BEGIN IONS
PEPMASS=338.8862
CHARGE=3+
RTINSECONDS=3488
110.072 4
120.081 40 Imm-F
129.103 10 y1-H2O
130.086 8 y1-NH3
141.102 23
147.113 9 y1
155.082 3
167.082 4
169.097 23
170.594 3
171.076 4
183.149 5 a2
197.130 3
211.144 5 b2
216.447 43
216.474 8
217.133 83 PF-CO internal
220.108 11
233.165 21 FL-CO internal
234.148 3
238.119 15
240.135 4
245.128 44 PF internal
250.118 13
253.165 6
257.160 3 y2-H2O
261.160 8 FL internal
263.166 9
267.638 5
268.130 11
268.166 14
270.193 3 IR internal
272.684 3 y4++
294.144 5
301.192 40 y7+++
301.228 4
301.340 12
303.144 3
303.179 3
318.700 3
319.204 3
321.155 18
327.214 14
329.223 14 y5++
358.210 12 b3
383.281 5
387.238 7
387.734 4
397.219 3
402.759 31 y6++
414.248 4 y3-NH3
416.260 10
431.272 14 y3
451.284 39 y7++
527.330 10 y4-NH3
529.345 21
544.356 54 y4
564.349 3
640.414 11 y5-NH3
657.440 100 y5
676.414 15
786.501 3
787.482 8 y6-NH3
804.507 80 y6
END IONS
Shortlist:
* IPFLIRQK (very strong)
Error: -1.8 ppm
Explained intensity: 65%
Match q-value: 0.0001
Precursor neutral mass: 1013.637 Da

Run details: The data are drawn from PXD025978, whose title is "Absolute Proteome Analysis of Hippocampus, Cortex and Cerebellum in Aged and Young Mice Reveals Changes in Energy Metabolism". Organism of origin: Mus musculus. Experimental condition: strain: C57BL/10J; extract: SDS lysate, MED FASP LysC and trypsin digest. Cleaved with trypsin. Spectra were acquired by HCD fragmentation; the instrument was Q Exactive HF.